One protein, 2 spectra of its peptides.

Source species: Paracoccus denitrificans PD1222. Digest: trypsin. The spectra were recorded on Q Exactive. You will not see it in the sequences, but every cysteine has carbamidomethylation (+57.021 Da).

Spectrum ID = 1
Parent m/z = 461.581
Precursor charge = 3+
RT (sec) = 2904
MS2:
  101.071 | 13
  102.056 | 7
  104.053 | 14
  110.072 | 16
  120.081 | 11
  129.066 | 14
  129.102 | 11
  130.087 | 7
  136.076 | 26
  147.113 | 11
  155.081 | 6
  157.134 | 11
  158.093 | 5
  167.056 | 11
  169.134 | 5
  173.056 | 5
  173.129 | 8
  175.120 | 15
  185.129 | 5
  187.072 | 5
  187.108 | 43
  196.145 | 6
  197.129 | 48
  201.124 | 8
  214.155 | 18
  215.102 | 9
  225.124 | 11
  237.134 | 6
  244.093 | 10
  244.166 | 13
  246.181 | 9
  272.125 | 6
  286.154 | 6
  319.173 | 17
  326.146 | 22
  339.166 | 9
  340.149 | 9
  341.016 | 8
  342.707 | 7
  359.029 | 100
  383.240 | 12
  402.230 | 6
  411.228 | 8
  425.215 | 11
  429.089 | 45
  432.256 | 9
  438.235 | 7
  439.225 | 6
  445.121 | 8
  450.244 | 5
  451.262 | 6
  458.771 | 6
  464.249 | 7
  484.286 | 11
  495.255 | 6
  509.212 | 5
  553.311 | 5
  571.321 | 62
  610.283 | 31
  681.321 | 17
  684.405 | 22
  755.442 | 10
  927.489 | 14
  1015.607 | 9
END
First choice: QIDVGDALSTHVK 0.99
Labelled peaks: 571.32 y5 | 610.28 b6-H2O | 684.41 y6 | 326.15 int STH | 214.16 a2 | 681.32 b7-H2O | 110.07 imm. H | 927.49 y9 | 101.07 a1 | 383.24 y3 | 425.22 int STHV | 225.12 b2-NH3 | 147.11 y1 | 484.29 y4 | 129.10 y1-H2O | 244.09 int GDA | 755.44 y7 | 340.15 b3-NH3 | 246.18 y2 | 339.17 b3-H2O | 342.71 y6++ | 464.25 y9++ | 438.24 b4-H2O | 130.09 y1-NH3 | 495.26 b5-H2O | 272.13 int DVG | 553.31 y5-H2O

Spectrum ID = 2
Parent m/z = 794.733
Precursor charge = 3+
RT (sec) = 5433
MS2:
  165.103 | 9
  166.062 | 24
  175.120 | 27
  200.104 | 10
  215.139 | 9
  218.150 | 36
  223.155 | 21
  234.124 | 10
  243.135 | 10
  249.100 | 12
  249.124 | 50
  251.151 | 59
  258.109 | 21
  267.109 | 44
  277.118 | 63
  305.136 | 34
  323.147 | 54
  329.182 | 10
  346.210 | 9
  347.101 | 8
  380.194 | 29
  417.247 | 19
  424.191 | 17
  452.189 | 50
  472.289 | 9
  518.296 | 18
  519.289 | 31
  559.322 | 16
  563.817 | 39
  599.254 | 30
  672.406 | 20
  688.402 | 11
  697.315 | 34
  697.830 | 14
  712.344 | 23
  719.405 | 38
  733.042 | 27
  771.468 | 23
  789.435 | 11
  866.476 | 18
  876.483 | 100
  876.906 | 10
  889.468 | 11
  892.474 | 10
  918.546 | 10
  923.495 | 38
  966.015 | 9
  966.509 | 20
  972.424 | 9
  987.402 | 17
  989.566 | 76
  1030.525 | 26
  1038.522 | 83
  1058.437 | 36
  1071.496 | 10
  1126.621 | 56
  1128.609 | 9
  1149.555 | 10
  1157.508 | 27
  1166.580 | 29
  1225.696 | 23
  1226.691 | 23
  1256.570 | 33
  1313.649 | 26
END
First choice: NAHEFICDAVVHLSTGLTAQAK 0.99
Labelled peaks: 876.48 y9 | 989.57 y10 | 277.12 int EF | 251.15 int HL | 1126.62 y11 | 323.15 b3 | 452.19 b4 | 249.12 int EF-CO | 267.11 int HE | 563.82 y11++ | 1058.44 b9 | 218.15 y2 | 697.32 b12++ | 305.14 b3-H2O | 1256.57 b11 | 599.25 b5 | 733.04 y20+++ | 1157.51 b10 | 1030.53 y19++ | 712.34 b6 | 1226.69 y12 M+1 | 1225.70 y12 | 223.16 int HL-CO | 417.25 y4 | 518.30 y5 | 987.40 b8 | 249.10 int HE-H2O | 688.40 y7 | 329.18 y3-NH3 | 200.10 int AQ | 892.47 y17++ | 346.21 y3 | 966.02 y18++ | 215.14 int LT | 347.10 int CDA

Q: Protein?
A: Ribosome hibernation promoting factor (hpf, A1B597).

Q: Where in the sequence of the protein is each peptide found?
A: QIDVGDALSTHVK (9-21), NAHEFICDAVVHLSTGLTAQAK (45-66).

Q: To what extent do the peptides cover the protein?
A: 35 out of 192 residues (18%).